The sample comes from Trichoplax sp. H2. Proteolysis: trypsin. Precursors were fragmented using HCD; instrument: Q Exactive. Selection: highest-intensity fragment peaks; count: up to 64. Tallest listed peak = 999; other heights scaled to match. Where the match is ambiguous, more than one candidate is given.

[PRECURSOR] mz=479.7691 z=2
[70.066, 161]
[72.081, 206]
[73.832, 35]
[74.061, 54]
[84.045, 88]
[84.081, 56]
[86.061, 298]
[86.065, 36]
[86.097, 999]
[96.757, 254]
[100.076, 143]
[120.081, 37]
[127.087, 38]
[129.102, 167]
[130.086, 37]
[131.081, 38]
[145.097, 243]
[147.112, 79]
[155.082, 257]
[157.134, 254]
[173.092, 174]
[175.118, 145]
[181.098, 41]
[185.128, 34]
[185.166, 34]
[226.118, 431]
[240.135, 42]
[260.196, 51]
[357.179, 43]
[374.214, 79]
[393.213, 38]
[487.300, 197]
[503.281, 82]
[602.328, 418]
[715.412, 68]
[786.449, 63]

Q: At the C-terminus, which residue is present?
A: Arginine, i.e. R.

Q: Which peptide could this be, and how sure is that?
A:
  ATAIDLAQR, near certain

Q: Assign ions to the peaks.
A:
| m/z | ion |
|---|---|
| 74.061 | immonium T |
| 84.045 | immonium Q-NH3 |
| 86.097 | immonium L/I |
| 145.097 | a2 |
| 155.082 | b2-H2O |
| 157.134 | internal-AI-CO |
| 173.092 | b2 |
| 175.118 | y1 |
| 185.128 | internal-AI |
| 226.118 | b3-H2O |
| 374.214 | y3 |
| 487.300 | y4 |
| 602.328 | y5 |
| 715.412 | y6 |
| 786.449 | y7 |

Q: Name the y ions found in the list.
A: y1, y3, y4, y5, y6 and y7.

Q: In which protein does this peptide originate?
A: Retinol dehydrogenase 13 (TRIADDRAFT_37121, B3RKK3, Trichoplax adhaerens), residues 53 to 61.